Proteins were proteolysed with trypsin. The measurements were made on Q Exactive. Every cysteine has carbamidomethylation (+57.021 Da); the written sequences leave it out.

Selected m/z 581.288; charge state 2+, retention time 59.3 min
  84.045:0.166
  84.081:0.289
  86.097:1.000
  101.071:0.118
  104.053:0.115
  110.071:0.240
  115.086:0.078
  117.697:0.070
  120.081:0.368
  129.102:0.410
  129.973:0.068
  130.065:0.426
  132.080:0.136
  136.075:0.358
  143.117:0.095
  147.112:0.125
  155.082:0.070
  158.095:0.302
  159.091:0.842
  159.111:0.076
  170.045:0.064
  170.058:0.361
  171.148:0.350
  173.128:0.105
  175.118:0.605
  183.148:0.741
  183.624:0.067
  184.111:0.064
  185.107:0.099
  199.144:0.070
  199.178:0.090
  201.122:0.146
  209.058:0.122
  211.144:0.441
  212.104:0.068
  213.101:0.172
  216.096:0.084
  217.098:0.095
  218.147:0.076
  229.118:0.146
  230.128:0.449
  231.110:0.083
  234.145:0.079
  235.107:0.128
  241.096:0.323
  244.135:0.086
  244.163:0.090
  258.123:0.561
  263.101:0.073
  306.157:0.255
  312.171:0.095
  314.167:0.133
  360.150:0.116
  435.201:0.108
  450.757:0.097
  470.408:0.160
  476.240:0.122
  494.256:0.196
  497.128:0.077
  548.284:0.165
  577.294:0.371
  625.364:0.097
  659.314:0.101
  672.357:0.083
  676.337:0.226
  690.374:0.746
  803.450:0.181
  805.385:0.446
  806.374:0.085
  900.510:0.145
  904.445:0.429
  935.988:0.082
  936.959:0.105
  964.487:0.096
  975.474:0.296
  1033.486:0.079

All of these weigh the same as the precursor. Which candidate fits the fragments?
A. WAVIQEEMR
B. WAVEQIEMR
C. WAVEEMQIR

B
Matched ions (b and y): 7 for A, 9 for B and 6 for C.

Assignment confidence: high, 99%
Annotation: [(175.118, "y(1)+"), (306.157, "y(2)+"), (435.201, "y(3)+"), (548.284, "y(4)+"), (676.337, "y(5)+"), (805.385, "y(6)+"), (904.445, "y(7)+"), (975.474, "y(8)+"), (258.123, "b(2)+"), (158.095, "y(1)-NH3+"), (659.314, "y(5)-NH3+"), (230.128, "a(2)+"), (84.045, "imm. E-H2O"), (86.097, "imm. L/I"), (101.071, "imm. Q"), (104.053, "imm. M"), (159.091, "imm. W")]